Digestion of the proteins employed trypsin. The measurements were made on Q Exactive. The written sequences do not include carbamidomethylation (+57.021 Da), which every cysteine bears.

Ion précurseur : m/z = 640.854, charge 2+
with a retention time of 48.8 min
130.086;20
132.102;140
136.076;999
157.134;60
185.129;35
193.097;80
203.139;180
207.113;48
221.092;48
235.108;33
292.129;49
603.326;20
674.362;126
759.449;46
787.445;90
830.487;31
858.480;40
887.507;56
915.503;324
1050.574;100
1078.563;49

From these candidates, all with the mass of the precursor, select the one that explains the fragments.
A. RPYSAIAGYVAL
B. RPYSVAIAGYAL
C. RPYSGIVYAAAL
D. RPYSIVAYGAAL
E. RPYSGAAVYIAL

B (RPYSVAIAGYAL).

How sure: secure
Interpreted peaks: y1 132.102, imm. Y 136.076, y2-H2O 185.129, internal-GY-CO 193.097, y2 203.139, internal-YA-CO 207.113, internal-GY 221.092, internal-YA 235.108, internal-AGY 292.129, b5 603.326, b6 674.362, a7 759.449, b7 787.445, a8 830.487, b8 858.480, a9 887.507, b9 915.503, a10 1050.574, b10 1078.563